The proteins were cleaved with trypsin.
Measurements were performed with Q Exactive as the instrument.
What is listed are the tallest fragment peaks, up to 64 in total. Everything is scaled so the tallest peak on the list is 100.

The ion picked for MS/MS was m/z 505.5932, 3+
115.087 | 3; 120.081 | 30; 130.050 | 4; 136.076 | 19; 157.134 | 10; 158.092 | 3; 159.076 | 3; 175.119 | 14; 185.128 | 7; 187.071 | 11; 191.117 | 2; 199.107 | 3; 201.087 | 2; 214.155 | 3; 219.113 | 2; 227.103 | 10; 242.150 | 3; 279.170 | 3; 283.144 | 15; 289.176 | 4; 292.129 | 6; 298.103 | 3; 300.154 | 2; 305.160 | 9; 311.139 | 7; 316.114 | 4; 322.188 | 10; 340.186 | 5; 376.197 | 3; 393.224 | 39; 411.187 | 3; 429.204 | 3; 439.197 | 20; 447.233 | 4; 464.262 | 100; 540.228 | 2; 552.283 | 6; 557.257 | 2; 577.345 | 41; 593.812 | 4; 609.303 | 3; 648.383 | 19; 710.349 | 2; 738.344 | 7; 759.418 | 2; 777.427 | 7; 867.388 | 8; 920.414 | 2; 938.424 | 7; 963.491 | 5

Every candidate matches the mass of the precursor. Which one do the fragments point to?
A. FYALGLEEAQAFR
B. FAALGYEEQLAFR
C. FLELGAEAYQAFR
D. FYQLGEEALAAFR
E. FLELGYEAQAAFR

Answer: D

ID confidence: 0.99
Peak identities: y4 at 464.262, y5 at 577.345, y3 at 393.224, Imm-F at 120.081, b3 at 439.197, Imm-Y at 136.076, y6 at 648.383, a2 at 283.144, y1 at 175.119, internal GE at 187.071, internal AL-28 at 157.134, y2 at 322.188, y2-17 at 305.160, b7 at 867.388, internal AL at 185.128, b2 at 311.139, b6 at 738.344, y7 at 777.427, b8 at 938.424, internal YQ at 292.129, b4 at 552.283, y9 at 963.491, y5(2+) at 289.176, internal GEE at 316.114, y4-17 at 447.233, y11-18(2+) at 593.812, y1-17 at 158.092, internal GE-28 at 159.076, internal QL-28 at 214.155, internal QL at 242.150, internal GEE-18 at 298.103, y3-17 at 376.197, b5 at 609.303, internal AF-28 at 191.117, internal EA at 201.087, internal AF at 219.113, internal LGE at 300.154, a6 at 710.349, y7-18 at 759.418, b8-18 at 920.414